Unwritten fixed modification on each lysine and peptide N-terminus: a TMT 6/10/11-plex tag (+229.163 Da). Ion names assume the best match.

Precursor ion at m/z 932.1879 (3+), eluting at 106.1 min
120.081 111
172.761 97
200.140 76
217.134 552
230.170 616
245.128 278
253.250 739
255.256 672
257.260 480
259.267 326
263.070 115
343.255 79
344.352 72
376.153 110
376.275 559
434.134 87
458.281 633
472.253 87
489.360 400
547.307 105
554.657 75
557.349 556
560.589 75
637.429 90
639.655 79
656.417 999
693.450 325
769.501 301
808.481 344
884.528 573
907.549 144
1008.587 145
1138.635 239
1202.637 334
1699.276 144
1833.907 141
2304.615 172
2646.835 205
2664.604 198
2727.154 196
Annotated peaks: 120.081 (imm(F)), 217.134 (internal-PF-CO), 230.170 (cleaved tag), 245.128 (internal-PF), 263.070 (internal-DM(ox)), 343.255 (b1), 376.153 (internal-IDM(ox)), 376.275 (y1), 434.134 (internal-DM(ox)GN), 458.281 (b2), 472.253 (internal-NPFL), 489.360 (y2), 557.349 (b3), 656.417 (b4), 693.450 (y4), 769.501 (b5), 808.481 (y5), 884.528 (b6), 907.549 (y6), 1008.587 (y7), 1138.635 (b9-CH4SO), 1202.637 (b9)
Sequence: LDVVIDM(ox)GNPFLNLTVDGFLK, probability 99%
Mods: oxidation on M7 | Chemical formula: C123[13C]8H210N26[15N]2O36S | Matched intensity: 66% | Cleavages seen: 13 of 20 | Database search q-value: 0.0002 | Neutral mass: 2793.542 Da | Stretches of unproven order: M7-N9, P10-L14, G18-F19

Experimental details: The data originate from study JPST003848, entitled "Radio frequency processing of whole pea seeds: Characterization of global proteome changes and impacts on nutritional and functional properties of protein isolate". Taxonomy: Lathyrus oleraceus subsp. oleraceus. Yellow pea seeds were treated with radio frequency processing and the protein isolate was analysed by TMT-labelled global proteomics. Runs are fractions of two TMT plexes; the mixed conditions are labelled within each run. Experimental condition: material: seed protein isolate. Proteins were proteolysed with trypsin. MS/MS acquired on Q Exactive.